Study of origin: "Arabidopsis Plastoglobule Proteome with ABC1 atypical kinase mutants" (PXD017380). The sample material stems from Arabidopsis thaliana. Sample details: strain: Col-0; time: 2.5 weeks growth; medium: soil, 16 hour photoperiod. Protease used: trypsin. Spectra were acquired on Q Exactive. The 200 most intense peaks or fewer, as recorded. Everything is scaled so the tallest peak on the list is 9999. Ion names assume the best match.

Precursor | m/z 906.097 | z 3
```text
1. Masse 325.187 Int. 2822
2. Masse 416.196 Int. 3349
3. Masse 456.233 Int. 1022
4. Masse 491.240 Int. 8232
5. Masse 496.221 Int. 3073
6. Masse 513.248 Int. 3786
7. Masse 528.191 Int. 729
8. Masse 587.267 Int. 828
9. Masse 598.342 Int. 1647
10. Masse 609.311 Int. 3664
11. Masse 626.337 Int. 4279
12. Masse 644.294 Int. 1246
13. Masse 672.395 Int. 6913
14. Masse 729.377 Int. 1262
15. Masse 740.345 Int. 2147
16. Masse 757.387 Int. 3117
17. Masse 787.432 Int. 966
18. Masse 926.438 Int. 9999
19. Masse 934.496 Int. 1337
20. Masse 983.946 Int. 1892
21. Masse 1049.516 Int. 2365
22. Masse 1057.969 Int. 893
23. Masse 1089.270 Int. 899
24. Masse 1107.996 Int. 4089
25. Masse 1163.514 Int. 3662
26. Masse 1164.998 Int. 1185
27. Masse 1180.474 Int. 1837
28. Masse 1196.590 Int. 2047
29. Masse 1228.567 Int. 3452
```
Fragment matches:
672.395 → y6
787.432 → y7 +D
934.496 → y8 +F
1049.516 → y9 +D
1196.590 → y10 +F
926.438 → y16++
983.946 → y17++ +D
1107.996 → y19++ +TM[Oxidation]
1228.567 → y21++ +IQ
1163.514 → y20-NH3++
Putative peptide: LFIQTM[Oxidation]DPADEDKFDFDPLDVTK
Confidence: fairly confident
PTMs: oxidation on M6
Theoretical neutral mass: 2715.2626 Da
Bond coverage: 9 of 22